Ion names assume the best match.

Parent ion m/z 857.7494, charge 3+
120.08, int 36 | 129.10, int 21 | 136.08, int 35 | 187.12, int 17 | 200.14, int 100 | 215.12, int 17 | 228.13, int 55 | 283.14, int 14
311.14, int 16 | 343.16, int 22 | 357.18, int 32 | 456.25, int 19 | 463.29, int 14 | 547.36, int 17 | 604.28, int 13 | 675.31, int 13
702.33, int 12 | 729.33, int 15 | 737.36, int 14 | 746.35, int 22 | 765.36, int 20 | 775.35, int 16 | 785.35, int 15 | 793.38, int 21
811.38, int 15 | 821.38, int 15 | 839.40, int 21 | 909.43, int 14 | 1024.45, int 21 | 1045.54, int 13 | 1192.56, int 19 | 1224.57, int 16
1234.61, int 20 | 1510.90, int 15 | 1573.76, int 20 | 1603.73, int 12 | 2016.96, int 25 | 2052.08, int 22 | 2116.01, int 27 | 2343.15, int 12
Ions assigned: imm. F 120.08 | y1-H2O 129.10 | imm. Y 136.08 | a2 200.14 | b2 228.13 | b3 357.18 | b4 456.25 | y4 604.28 | y5 675.31 | y6-NH3 729.33 | y6 746.35 | y7 909.43 | y8 1024.45 | y10 1224.57 | b11 1234.61 | y17 2016.96 | y18 2116.01
Peptide matches:
1. NIEVVAINDPFITVDYAAYM(+15.99)FK and a sodium ion in place of a proton (+21.982 Da), position not fixed by the fragments, 90%
Measured neutral mass: 2570.226 Da

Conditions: The peptides result from digestion with trypsin.